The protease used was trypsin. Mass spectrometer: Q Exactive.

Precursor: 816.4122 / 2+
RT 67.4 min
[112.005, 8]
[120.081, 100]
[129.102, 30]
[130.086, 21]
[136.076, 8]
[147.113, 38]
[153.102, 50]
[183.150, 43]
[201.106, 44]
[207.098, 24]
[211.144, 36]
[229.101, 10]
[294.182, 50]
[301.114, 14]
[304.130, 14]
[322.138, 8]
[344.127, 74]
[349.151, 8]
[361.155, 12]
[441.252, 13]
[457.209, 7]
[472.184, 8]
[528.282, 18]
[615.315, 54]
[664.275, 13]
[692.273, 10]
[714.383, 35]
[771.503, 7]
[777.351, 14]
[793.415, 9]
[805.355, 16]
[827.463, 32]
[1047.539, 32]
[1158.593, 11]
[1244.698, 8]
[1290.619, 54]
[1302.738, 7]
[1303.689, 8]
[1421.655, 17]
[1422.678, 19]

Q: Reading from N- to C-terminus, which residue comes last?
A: Residue: lysine (K).

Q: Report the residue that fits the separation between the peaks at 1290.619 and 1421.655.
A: The distance between the peaks is 131.036, which fits the residue mass of methionine (M), 131.040.

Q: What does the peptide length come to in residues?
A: Length: 14 residues.

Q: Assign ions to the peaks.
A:
147.113 y1 +K
294.182 y2 +F
441.252 y3 +F
528.282 y4 +S
615.315 y5 +S
714.383 y6 +V
827.463 y7 +I
1047.539 y9 +GY
1290.619 y11 +DQ
1421.655 y12 +M
211.144 b2 +LP
457.209 b4 +MD
805.355 b7 +QGY
129.102 y1-18
130.086 y1-17
1158.593 y10-17
183.150 a2
201.106 internal PM-28
229.101 internal PM
301.114 internal DQG
304.130 internal SSF-18
322.138 internal SSF
344.127 internal PMD
349.151 internal QGY
472.184 internal PMDQ
692.273 internal PMDQGY
120.081 imm F
136.076 imm Y

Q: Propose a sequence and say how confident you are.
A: LPMDQGYIVSSFFK (99%)

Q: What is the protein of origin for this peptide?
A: Uncharacterized protein (TPE_2369, S6A1Q5, Treponema pedis), residues 18 to 31.

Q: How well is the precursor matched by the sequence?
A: Expected m/z 816.4105; deviation +2.0 ppm.

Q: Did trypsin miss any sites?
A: There are none.

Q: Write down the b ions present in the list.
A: b2, b4 and b7.